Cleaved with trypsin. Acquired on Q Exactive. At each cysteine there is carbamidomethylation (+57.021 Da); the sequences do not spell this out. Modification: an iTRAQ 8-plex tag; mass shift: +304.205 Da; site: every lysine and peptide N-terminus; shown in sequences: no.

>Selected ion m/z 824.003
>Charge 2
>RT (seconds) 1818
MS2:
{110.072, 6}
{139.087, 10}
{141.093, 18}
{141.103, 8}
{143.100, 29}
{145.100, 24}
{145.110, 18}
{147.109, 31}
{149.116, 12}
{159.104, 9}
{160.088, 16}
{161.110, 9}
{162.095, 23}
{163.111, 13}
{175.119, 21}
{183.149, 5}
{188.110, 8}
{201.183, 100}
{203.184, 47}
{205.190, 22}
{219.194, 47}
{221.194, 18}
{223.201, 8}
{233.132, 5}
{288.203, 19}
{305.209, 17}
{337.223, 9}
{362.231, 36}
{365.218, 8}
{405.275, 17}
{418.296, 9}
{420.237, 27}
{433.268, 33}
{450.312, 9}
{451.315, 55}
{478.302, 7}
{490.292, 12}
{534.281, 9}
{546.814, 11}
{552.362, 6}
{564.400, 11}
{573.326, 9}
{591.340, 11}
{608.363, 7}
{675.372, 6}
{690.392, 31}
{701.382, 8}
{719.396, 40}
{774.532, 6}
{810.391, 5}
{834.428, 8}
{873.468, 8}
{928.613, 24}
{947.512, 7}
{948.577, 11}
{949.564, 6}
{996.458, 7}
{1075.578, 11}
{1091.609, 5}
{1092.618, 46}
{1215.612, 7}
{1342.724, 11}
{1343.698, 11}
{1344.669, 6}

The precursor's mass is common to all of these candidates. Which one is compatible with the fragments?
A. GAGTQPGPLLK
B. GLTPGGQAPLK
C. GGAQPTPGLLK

The answer is A, GAGTQPGPLLK. b and y ions matched to peaks: 10 for A, 3 for B and 4 for C.

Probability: 0.99
Marked peaks:
451.32	y(1)
719.40	b(5)
362.23	b(1)
433.27	b(2)
928.61	y(6)
305.21	whole tag
405.28	a(2)
490.29	b(3)
591.34	b(4)
564.40	y(2)
573.33	b(4)-H2O
701.38	b(5)-H2O
873.47	b(7)
365.22	internal PGPL
478.30	internal PGPLL
774.53	y(4)